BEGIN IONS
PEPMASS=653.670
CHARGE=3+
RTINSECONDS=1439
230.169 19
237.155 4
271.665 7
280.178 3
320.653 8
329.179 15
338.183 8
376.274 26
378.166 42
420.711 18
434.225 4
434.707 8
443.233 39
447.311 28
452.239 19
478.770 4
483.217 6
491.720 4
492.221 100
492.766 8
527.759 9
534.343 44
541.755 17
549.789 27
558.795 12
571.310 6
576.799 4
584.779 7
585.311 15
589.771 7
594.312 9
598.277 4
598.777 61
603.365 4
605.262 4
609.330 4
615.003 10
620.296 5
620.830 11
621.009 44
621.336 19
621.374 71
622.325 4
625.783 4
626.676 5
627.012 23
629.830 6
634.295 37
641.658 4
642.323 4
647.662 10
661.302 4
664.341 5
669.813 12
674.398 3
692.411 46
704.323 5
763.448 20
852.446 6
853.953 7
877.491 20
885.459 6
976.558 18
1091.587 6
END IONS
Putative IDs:
1. (+229.16)-SRS(+79.97)DIDVNAASSAK(+229.16) (low)
2. (+229.16)-S(+79.97)RSDIDVNAASSAK(+229.16) (low)
The fragments leave the site open.
Species: Danio rerio; Measured neutral mass: 1957.988 Da
Ions assigned for the first candidate: 492.221 [b6++]; 621.374 [y4]; 598.777 [b8++]; 692.411 [y5]; 534.343 [y3]; 621.009 [parent-H3PO4+++]; 378.166 [b4++]; 443.233 [b6-H3PO4++]; 634.295 [b9++]; 447.311 [y2]; 549.789 [b8-H3PO4++]; 376.274 [y1]; 763.448 [y6]; 877.491 [y7]; 230.169 [tag ion]; 976.558 [y8]; 541.755 [b7++]; 585.311 [b9-H3PO4++]; 329.179 [b4-H3PO4++]; 669.813 [b10++]; 620.830 [b10-H3PO4++]; 647.662 [parent-H2O+++]; 320.653 [b3++]; 434.707 [b5++]; 492.766 [b7-H3PO4++]; 271.665 [b3-H3PO4++]; 589.771 [b8-H2O++]; 483.217 [b6-H2O++]; 885.459 [b6-H3PO4]; 1091.587 [y9]; 704.323 [b11-H2O++]; 664.341 [b11-H3PO4++]; 237.155 [b2++]; 661.302 [b10-NH3++]; 625.783 [b9-NH3++]; 603.365 [y4-H2O]; 674.398 [y5-H2O]

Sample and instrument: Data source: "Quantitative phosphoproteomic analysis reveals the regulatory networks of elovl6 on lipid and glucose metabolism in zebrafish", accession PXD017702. Species of origin: Danio rerio. The proteins underwent trypsin digestion. Data were collected with HCD fragmentation on Q Exactive Plus.